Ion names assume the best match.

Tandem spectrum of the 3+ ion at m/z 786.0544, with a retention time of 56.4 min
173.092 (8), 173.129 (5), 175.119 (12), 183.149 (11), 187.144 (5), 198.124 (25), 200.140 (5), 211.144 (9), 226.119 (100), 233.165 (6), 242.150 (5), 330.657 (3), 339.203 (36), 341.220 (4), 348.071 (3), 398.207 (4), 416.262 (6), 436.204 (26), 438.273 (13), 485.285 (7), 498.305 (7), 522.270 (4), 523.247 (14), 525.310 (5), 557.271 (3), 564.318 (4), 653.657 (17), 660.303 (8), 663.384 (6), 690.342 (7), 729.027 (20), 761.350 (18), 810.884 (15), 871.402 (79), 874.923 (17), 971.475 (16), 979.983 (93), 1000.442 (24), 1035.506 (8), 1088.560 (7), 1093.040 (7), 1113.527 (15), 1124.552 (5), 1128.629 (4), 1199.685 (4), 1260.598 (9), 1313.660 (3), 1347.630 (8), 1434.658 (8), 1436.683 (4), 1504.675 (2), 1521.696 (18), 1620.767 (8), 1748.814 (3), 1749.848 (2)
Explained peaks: 175.119 (y1), 523.247 (y5), 660.303 (y6), 330.657 (y6²⁺), 871.402 (y8), 436.204 (y8²⁺), 1000.442 (y9), 1113.527 (y10), 557.271 (y10²⁺), 1260.598 (y11), 1347.630 (y12), 1434.658 (y13), 1521.696 (y14), 761.350 (y14²⁺), 1620.767 (y15), 810.884 (y15²⁺), 1748.814 (y16), 874.923 (y16²⁺), 979.983 (y18²⁺), 398.207 (b4), 1504.675 (y14-NH3), 971.475 (y18-NH3²⁺), 1035.506 (y19-NH3²⁺), 242.150 (a3), 183.149 (int PL-CO), 198.124 (int QP-CO), 211.144 (int PL), 226.119 (int QP), 339.203 (int QPL), 341.220 (int LQV), 438.273 (int PLQV)
Rank 1: TPAQPLQVSSSFLEPNHSSSSR (0.98)
Chemical formula: C100H158N30O36
Explained intensity: 81%
Cleavages seen: 13 of 21
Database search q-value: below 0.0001
Protein's organism: Mus musculus
Measured neutral mass: 2355.141 Da

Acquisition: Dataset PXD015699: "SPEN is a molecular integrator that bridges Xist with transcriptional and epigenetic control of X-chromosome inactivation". Origin (species): Mus musculus. Sample details: material: nuclear extract; extract: GFP-trap immunoprecipitate. Proteins were proteolysed with trypsin. How were the spectra acquired? On Q Exactive HF-X, using HCD.